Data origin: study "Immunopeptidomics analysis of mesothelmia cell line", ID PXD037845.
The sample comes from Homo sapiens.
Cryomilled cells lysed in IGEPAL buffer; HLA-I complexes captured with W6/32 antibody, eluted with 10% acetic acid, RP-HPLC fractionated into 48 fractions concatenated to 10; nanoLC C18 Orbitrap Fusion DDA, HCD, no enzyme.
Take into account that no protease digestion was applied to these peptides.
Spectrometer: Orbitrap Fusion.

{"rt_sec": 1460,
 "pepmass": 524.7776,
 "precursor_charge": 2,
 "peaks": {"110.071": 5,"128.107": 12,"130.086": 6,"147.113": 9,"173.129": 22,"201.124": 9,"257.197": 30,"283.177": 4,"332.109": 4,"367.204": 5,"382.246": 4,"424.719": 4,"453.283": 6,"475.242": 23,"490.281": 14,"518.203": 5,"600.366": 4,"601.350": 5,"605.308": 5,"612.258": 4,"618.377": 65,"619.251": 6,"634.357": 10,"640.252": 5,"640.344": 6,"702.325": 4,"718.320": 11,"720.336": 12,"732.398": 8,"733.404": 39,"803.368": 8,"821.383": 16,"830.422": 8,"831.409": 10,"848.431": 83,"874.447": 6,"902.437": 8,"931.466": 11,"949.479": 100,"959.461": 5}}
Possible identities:
1) VTDDMRIAK	near certain
Monoisotopic mass: 1047.5383 Da
Mass error: +2.3 ppm
Share of listed intensity explained: 72%
From protein: Retinal dehydrogenase 2 (ALDH1A2, O94788)
Position in protein: 407-415
Taxon: Homo sapiens
Order not fixed by the main ion series: M5-R6
Fragment ions:
949.479: y8
848.431: y7
618.377: y5
733.404: y6
475.242: y8^2+
173.129: a2
931.466: y8-H2O
718.320: b6
831.409: b7
147.113: y1
201.124: b2
902.437: b8
830.422: y7-H2O
130.086: y1-NH3
874.447: a8
601.350: y5-NH3
367.204: y6^2+
518.203: int. DDMR
332.109: int. TDD
424.719: y7^2+